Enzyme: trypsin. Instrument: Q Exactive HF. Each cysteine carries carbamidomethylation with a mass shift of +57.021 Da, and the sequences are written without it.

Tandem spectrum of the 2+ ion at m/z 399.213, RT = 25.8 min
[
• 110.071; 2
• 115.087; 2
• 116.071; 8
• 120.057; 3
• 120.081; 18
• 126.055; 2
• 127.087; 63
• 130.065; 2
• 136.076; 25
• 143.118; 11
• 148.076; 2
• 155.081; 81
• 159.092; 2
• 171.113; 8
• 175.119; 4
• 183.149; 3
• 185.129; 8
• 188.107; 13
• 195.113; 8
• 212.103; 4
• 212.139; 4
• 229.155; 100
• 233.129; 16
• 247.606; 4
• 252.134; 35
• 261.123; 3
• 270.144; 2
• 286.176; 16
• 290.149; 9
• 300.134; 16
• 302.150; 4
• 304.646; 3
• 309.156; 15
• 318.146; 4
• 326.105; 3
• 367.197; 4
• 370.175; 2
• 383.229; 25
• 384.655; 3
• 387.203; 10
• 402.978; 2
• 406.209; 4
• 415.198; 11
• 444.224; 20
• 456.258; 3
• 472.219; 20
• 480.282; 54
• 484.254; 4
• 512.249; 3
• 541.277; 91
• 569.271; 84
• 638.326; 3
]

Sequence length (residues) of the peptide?
Residue count: 8.

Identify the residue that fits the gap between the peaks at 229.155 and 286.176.
The interval measures 57.021 and matches glycine (G), residue mass 57.021.

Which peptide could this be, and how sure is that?
GPYPPGPL
ID confidence: probable
Other possibilities: n/a

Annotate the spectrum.
127.09 [a2], 136.08 [imm(Y)], 155.08 [b2], 195.11 [int(PP)], 229.16 [y2], 233.13 [int(PY-28)], 252.13 [int(PPG)], 261.12 [int(PY)], 286.18 [y3], 290.15 [a3], 300.13 [b3-18], 318.15 [b3], 383.23 [y4], 387.20 [a4], 415.20 [b4], 480.28 [y5], 484.25 [a5], 512.25 [b5], 541.28 [a6], 569.27 [b6]

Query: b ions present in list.
b2, b3, b4, b5 and b6.

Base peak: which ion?
For m/z 229.155, the assignment is y2: the last 2 residues (PL), charge 1+.

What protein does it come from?
Submaxillary gland androgen-regulated protein 3A (SMR3A, Q99954), residues 28 to 35 (shared; other genes: 1).

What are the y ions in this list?
y2, y3, y4 and y5.